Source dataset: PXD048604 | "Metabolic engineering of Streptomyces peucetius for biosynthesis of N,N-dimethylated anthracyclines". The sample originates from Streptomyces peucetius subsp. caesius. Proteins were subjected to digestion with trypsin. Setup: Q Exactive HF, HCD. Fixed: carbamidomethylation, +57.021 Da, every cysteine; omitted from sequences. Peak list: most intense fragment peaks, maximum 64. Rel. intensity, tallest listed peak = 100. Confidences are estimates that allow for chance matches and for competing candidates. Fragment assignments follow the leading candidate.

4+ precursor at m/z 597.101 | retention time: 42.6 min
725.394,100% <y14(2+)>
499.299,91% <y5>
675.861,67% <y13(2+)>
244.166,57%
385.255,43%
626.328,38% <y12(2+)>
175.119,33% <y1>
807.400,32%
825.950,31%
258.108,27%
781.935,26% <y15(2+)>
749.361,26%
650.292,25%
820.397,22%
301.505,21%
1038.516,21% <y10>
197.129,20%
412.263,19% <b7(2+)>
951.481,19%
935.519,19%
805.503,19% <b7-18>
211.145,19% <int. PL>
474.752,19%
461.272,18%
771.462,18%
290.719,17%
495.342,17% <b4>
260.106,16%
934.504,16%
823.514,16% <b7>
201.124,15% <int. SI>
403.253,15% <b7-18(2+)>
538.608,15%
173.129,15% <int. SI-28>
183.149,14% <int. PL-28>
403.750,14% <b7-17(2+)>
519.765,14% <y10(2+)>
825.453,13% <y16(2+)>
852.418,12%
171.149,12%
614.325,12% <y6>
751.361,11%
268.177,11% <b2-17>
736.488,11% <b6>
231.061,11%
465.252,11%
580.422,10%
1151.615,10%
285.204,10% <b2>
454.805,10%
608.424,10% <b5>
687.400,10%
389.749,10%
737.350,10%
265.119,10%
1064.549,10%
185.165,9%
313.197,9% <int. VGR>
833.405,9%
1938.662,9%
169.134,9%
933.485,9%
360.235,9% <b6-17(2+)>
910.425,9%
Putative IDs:
* KRPLLQSIVVGRPPTEDGPLGR | 99%
PTMs: none; Formula: C105H181N33O30; Intensity explained: 49%; Bonds covered: 12 of 21; Taxon: Streptomyces peucetius; Observed mass: 2384.375 Da; Order not shown by the fragments: K1-R2, P3-L4, G11-R12, P13-E16, G18-G21